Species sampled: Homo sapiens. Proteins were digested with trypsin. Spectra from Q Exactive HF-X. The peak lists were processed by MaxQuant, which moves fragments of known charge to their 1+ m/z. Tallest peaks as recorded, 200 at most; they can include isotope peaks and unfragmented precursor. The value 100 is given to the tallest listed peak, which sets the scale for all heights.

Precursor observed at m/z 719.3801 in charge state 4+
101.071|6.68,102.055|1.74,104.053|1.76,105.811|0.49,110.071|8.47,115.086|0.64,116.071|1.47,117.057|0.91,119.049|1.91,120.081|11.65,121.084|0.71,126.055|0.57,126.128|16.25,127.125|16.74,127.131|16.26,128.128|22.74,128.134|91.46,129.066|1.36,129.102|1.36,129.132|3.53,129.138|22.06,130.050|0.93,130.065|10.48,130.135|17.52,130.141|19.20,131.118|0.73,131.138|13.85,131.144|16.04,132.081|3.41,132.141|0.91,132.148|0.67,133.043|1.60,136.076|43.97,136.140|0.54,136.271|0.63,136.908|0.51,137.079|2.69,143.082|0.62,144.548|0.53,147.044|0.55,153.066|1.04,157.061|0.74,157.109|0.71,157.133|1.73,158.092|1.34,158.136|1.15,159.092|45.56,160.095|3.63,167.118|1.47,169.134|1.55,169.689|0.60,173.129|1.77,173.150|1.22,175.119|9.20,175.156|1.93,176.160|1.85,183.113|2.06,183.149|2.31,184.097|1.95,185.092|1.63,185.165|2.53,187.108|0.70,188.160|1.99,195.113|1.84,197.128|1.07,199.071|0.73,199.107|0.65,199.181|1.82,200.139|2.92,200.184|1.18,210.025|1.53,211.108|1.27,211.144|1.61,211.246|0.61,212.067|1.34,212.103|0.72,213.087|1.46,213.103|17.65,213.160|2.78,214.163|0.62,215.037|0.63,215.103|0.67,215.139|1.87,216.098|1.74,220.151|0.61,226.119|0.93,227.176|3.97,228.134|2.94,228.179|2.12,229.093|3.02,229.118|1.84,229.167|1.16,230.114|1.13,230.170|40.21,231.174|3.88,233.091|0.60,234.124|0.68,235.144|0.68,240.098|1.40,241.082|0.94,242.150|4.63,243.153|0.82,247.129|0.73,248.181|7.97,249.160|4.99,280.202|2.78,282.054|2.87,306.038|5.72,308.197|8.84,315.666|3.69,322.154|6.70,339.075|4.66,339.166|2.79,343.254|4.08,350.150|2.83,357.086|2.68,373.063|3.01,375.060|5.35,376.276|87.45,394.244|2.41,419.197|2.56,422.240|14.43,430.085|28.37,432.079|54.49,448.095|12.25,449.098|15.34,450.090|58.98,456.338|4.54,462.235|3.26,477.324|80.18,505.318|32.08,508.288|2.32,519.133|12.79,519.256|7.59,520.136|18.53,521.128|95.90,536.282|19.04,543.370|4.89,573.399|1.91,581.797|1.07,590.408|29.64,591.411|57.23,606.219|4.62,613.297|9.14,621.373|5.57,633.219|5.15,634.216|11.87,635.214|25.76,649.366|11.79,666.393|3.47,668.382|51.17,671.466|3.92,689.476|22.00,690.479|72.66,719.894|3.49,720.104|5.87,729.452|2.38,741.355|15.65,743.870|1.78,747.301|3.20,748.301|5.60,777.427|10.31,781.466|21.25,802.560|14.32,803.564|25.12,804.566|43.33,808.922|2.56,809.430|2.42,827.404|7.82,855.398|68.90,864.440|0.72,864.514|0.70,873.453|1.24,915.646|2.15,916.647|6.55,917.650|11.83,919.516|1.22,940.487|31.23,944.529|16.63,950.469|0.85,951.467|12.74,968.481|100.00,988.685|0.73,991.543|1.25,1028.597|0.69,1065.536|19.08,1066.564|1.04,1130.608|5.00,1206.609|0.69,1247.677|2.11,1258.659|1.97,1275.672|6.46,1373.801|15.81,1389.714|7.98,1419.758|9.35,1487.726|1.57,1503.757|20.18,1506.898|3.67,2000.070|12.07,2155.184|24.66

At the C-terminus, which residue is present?
Lysine (K).

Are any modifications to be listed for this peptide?
Yes. To report: a TMT 6/10/11-plex tag on the N-terminus and a TMT 6/10/11-plex tag on K19.

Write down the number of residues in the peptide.
19 residues.

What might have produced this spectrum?
(tmt)-MDHQNIPPLNNLQWYIYEK(tmt)
How sure: almost certain, 99%

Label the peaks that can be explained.
101.071 → immonium Q
102.055 → immonium E
104.053 → immonium M
110.071 → immonium H
126.128 → reporter ion
127.125 → reporter ion
127.131 → reporter ion
128.128 → reporter ion
128.134 → reporter ion
129.132 → reporter ion
129.138 → reporter ion
130.135 → reporter ion
130.141 → reporter ion
131.138 → reporter ion
131.144 → reporter ion
132.141 → reporter ion isotope
132.148 → reporter ion isotope
136.076 → immonium Y
159.092 → immonium W
160.095 → immonium W isotope
230.170 → tag ion
231.174 → tag ion isotope
308.197 → internal IPP
376.276 → y1
419.197 → b5-H2O 2+
422.240 → internal NIPP
505.318 → y2
536.282 → internal PPLNN
581.797 → b8 2+
613.297 → b3
649.366 → internal PPLNNL
668.382 → y3
741.355 → b4
743.870 → b11-NH3 2+
781.466 → y4
808.922 → b12 2+
809.430 → b12 2+ isotope
827.404 → a5
855.398 → b5
864.440 → b13-NH3 2+
940.487 → a6
944.529 → y5
950.469 → b6-H2O
968.481 → b6
1065.536 → b7
1130.608 → y6
1247.677 → a9
1258.659 → y7
1275.672 → b9
1389.714 → b10
1503.757 → b11

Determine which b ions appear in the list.
b3, b4, b5, b6, b7, b8, b9, b10, b11 and b12.

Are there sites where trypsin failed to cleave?
No.

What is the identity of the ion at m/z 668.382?
The peak at m/z 668.382 is y3: the last 3 residues (YEK), charge 1+.